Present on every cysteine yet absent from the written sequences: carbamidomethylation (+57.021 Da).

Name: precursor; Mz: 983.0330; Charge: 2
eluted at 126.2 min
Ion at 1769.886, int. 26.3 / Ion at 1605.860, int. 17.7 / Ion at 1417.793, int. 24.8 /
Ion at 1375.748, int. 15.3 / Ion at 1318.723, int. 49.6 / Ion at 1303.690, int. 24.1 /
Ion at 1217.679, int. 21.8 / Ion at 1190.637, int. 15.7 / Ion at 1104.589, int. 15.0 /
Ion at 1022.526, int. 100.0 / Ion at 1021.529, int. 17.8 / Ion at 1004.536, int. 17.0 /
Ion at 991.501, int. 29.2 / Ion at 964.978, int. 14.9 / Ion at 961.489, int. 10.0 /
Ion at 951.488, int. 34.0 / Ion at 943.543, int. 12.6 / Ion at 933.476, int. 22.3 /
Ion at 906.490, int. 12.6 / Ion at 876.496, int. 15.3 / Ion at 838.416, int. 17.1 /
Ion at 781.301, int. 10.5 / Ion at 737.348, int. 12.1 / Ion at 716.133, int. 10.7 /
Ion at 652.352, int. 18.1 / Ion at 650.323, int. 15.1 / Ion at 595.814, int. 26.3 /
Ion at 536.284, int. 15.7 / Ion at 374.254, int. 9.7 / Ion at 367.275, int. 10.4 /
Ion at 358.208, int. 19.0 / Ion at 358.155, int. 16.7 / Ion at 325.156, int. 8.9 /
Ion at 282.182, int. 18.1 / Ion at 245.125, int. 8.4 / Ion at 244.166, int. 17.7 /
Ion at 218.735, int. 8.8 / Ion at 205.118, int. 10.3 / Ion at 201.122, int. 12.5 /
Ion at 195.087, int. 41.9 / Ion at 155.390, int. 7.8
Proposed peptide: AVDHINSTIAPALISSGLSV
Assignment confidence: highly likely, 90%
PTMs: none
Chemical formula: C86H145N23O29
Mass error: -3.3 ppm
Explained intensity: 44%
Cleavages seen: 9 of 19
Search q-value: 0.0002
From protein: Gamma-enolase (ENO2, P09104)
Protein positions: 65-84
Taxon: Homo sapiens
Observed mass: 1964.051 Da
Peptide ends: one end was not made by the enzyme
Order taken from the database: A1-I5, P11-A12, I14-L18, S19-V20
Peak identities: y2+ at 205.12, y10+ at 943.54, b5+ at 536.28, b6+ at 650.32, b7+ at 737.35, b8+ at 838.42, b9+ at 951.49, b10+ at 1022.53, b12+ at 1190.64, b12++ at 595.81, b13+ at 1303.69, b13++ at 652.35, b9-H2O+ at 933.48, IS internal at 201.12, IAP internal at 282.18

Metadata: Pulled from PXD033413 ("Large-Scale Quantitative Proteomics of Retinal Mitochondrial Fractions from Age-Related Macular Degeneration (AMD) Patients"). The sample was taken from Homo sapiens. The sample: material: retinal pigment epithelium, organelle-enriched fraction; clinical group: no AMD (Minnesota Grading System stage 1). Peptides were generated by digestion with trypsin. Acquisition was done on Orbitrap Fusion Lumos.